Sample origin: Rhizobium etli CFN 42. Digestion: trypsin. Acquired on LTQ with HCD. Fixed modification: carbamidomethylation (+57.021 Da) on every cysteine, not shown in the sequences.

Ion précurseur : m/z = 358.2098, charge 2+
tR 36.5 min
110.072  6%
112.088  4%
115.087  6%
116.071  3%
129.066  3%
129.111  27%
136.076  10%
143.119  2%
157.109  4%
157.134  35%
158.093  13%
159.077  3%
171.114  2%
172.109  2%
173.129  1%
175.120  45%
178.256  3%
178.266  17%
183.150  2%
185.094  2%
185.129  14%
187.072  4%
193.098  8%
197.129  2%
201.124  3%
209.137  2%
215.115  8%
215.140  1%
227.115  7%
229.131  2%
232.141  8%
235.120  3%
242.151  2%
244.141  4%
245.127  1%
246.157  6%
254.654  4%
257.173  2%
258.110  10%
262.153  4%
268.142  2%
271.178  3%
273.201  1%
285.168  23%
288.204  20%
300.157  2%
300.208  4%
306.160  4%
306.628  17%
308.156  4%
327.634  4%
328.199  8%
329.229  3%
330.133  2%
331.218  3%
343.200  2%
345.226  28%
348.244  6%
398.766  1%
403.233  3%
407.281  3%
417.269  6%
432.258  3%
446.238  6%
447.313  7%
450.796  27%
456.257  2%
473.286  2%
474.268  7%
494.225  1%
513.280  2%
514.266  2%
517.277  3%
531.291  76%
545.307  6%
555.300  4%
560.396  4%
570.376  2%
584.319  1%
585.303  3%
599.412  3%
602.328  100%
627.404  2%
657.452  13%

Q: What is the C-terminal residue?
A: It is arginine (R).

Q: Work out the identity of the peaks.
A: 175.120 y1 +R; 232.141 y2 +G; 345.226 y3 +I; 474.268 y4 +E; 531.291 y5 +G; 602.328 y6 +A; 185.129 b2 +IA; 242.151 b3 +G; 157.109 y1-H2O; 158.093 y1-NH3; 215.115 y2-NH3; 328.199 y3-NH3; 456.257 y4-H2O; 513.280 y5-H2O; 514.266 y5-NH3; 584.319 y6-H2O; 585.303 y6-NH3; 157.134 a2; 129.066 AG internal; 143.119 IG-CO internal; 159.077 GE-CO internal; 171.114 IG internal; 187.072 GE internal; 258.110 AGE internal; 300.157 GEI internal; 112.088 Imm-R-NH3

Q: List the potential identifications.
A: IAGEIGR
P(correct): 99%

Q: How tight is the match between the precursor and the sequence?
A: The calculated m/z is 358.2085, so the error is +3.6 ppm.

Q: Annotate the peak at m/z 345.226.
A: m/z 345.226 = y3; the last 3 residues (IGR), charge 1+.

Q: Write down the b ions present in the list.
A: b2 and b3.